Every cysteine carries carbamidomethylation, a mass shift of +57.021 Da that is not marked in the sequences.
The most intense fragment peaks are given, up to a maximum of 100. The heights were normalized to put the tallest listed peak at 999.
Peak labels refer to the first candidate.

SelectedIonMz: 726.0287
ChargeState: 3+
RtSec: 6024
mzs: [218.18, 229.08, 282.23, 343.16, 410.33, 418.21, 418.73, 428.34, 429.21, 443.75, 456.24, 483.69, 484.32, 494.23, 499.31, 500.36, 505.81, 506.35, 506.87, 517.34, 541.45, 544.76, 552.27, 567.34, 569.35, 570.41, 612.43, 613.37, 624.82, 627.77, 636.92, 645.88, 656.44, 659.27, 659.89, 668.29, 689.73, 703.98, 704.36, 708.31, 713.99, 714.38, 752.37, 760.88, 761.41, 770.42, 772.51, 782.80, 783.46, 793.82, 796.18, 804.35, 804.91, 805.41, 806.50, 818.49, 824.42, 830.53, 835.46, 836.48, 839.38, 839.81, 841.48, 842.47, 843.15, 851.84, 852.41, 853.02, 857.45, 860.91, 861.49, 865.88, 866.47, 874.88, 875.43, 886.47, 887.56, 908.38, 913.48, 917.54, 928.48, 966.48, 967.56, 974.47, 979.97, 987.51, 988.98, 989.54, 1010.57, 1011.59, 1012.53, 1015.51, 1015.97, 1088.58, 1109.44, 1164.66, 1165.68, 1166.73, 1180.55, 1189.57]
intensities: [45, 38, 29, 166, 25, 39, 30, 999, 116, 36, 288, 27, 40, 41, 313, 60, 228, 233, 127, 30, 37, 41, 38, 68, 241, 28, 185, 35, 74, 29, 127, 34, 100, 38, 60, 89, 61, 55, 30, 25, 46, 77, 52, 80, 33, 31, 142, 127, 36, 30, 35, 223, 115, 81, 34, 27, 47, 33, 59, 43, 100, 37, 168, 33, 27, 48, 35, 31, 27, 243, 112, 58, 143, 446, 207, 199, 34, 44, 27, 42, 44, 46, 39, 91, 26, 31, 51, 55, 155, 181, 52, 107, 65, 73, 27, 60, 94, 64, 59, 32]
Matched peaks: 428.34 (y4), 874.88 (b16^2), 499.31 (y5), 456.24 (b4), 860.91 (y16^2), 569.35 (b5), 804.35 (y15^2), 886.47 (y8), 612.43 (y6), 841.48 (b8), 343.16 (b3), 772.51 (y7), 636.92 (b12-H2O^2), 782.80 (b14^2), 429.21 (y4 M+1), 1015.51 (b19^2), 656.44 (b6), 839.38 (b15^2), 974.47 (y18^2), 668.29 (y12^2), 760.88 (y14^2), 624.82 (y11^2), 500.36 (y5 M+1), 703.98 (y13^2), 824.42 (b8-NH3), 218.18 (y2), 928.48 (b9), 917.54 (y17^2), 229.08 (b2), 613.37 (y6 M+1), 887.56 (y8 M+1), 842.47 (b8 M+1), 1189.57 (b11), 987.51 (y9), 770.42 (b7), 570.41 (b5 M+1), 410.33 (y4-H2O)
Peptide: DINILSNASCTTNCLAPLAK (confidence 99%)
Mods: only the fixed ones
Formula: C90H154N26O32S2
Error: -1.0 ppm
Explained intensity: 57%
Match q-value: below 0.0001
Order taken from the database: D1-I2, C10-T11, P17-L18

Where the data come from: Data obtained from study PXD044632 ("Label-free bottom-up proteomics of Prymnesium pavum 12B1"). This sample is of Prymnesium parvum origin. Conditions of this sample: strain: 12B1; material: lyophilized cell pellet; extract: tryptic peptides (urea/SDS lysate). The digestion used trypsin. Precursors were fragmented using CID; instrument: Orbitrap Fusion. The fragment scans are low resolution (about ±0.5 m/z).